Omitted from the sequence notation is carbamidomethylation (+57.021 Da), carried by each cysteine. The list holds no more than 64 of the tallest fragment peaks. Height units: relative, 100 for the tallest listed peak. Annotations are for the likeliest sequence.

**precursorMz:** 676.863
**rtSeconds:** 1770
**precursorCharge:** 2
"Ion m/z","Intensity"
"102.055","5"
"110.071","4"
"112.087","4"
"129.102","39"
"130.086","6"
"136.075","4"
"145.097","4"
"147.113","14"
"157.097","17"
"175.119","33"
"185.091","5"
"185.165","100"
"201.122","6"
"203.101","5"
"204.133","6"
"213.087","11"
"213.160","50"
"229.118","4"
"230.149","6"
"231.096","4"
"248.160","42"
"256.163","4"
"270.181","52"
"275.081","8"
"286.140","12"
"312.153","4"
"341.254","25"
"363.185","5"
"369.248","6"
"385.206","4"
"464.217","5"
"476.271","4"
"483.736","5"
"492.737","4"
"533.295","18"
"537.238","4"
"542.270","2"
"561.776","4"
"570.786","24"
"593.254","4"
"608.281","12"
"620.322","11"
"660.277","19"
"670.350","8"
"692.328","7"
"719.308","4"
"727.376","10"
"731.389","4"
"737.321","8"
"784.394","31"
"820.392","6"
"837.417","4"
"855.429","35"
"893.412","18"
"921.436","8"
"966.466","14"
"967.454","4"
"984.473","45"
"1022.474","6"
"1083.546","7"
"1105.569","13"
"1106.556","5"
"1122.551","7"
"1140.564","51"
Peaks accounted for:
m/z 102.055: imm(E)
m/z 110.071: imm(H)
m/z 129.102: y1-H2O
m/z 130.086: y1-NH3
m/z 147.113: y1
m/z 157.097: internal VG
m/z 185.165: a2
m/z 201.122: internal VE-CO
m/z 213.160: b2
m/z 229.118: internal VE
m/z 230.149: y2-H2O
m/z 248.160: y2
m/z 256.163: internal VGV
m/z 270.181: b3
m/z 286.140: internal GVE
m/z 341.254: a4
m/z 363.185: y3
m/z 369.248: b4
m/z 385.206: internal VGVE
m/z 476.271: y4
m/z 483.736: y10-H2O^2
m/z 492.737: y10^2
m/z 533.295: y5
m/z 542.270: y11^2
m/z 561.776: y12-H2O^2
m/z 570.786: y12^2
m/z 620.322: y13^2
m/z 670.350: y6
m/z 727.376: y7
m/z 784.394: y8
m/z 837.417: y9-H2O
m/z 855.429: y9
m/z 966.466: y10-H2O
m/z 967.454: y10-NH3
m/z 984.473: y10
m/z 1083.546: y11
m/z 1105.569: b12
m/z 1122.551: y12-H2O
m/z 1140.564: y12
Best candidate: LVGVEAGGHGLDTK
Chance of being right: 0.99
Monoisotopic mass: 1351.7096 Da; Intensity explained: 78%; Bonds covered: 13 of 13; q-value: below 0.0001; From protein: Tryptophan synthase beta chain (trpB, Q1CZH3); Position in protein: 254-267; Stretches of unproven order: none

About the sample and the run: Material from Myxococcus xanthus DK 1622 was analysed. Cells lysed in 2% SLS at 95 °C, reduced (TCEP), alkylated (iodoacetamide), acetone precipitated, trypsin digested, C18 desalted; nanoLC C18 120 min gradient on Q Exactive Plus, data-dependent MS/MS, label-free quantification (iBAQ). Sample details: strain: DK1622 derivative. Protease: trypsin.